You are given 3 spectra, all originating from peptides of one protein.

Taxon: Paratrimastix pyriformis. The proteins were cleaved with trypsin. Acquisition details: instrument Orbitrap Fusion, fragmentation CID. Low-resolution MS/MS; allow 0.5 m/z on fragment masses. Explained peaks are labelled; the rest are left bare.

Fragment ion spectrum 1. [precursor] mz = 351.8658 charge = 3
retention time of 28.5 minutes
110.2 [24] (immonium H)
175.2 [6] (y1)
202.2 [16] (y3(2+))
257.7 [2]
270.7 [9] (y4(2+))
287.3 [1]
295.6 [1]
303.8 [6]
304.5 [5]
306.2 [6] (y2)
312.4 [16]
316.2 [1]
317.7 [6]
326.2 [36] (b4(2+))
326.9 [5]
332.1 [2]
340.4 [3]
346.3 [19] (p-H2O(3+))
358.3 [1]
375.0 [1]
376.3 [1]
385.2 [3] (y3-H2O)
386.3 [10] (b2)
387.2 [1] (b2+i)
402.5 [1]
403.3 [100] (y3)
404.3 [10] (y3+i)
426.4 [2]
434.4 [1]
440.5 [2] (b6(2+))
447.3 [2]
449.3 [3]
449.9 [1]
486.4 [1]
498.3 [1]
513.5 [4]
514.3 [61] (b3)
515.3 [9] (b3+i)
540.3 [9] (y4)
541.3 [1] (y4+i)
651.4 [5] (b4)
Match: [TMT6plex]-GVQHPMR
Conf.: very strong, 99%

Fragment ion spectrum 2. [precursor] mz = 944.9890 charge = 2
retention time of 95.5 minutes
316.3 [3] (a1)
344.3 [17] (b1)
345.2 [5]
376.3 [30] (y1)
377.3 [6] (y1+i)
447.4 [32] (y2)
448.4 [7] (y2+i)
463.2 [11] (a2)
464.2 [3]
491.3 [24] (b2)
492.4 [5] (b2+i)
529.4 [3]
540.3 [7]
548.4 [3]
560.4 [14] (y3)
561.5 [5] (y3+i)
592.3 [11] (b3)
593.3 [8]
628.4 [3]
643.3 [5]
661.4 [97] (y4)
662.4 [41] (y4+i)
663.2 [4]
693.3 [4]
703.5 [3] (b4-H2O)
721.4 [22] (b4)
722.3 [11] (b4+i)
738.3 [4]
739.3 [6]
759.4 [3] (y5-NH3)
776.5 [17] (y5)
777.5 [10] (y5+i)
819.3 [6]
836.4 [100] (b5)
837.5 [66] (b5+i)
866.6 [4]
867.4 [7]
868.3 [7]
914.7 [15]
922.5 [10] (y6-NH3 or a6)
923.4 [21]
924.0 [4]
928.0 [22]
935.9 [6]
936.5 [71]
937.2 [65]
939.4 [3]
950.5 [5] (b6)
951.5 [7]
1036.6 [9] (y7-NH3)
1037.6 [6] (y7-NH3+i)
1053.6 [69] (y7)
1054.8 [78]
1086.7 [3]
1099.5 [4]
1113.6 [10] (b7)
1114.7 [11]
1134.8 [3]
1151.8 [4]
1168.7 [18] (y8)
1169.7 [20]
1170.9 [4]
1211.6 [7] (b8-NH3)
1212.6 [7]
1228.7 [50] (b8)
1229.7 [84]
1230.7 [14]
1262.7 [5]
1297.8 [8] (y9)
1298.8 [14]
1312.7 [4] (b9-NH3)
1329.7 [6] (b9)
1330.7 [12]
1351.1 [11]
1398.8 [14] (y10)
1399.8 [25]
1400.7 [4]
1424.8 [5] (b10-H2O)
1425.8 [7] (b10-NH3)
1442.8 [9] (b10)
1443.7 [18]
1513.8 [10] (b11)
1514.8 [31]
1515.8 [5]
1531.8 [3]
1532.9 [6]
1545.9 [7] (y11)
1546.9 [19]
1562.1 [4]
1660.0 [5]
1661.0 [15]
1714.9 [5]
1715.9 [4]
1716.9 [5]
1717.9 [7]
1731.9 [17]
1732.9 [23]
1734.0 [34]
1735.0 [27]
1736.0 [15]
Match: [TMT6plex]-NFTEDNYDTLAK[TMT6plex]
Conf.: very strong, 99%

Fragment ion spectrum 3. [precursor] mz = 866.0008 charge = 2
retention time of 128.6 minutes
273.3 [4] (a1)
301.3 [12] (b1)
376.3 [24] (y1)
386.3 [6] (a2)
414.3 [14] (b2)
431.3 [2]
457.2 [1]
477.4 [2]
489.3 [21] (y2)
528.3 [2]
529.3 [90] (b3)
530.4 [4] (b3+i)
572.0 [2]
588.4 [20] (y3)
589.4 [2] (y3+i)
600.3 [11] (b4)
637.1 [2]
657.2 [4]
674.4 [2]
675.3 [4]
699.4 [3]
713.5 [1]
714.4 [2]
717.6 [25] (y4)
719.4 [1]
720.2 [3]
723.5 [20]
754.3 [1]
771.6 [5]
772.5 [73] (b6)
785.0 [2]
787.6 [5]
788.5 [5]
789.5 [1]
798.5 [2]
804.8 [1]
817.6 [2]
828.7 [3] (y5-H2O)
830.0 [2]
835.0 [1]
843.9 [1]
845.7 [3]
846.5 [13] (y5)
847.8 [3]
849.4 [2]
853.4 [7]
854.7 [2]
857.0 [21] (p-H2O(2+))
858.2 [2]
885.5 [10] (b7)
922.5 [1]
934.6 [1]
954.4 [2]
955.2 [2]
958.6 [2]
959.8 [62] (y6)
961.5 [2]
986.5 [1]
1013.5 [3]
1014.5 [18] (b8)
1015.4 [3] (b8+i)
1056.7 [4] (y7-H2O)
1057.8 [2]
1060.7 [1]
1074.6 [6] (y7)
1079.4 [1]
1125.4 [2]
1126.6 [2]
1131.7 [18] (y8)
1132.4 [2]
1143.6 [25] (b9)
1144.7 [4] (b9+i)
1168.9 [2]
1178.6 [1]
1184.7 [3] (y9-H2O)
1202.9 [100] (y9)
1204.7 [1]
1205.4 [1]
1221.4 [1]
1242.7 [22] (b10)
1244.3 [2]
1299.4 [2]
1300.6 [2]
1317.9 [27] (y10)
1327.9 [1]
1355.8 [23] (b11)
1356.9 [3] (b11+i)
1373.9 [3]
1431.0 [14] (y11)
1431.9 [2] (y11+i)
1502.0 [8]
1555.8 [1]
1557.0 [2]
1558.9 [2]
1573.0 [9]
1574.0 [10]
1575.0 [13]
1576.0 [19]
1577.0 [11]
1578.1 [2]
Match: [TMT6plex]-AIDAGDLEEVLK[TMT6plex]
Conf.: very strong, 99%

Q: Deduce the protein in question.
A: Vacuolar protein sorting-associated protein 35 (PAPYR_12477, A0ABQ8U1U7).

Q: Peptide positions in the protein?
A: AIDAGDLEEVLK (47-58), GVQHPMR (153-159), NFTEDNYDTLAK (671-682).

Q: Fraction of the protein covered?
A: Coverage: 31 of 834 residues, 4%.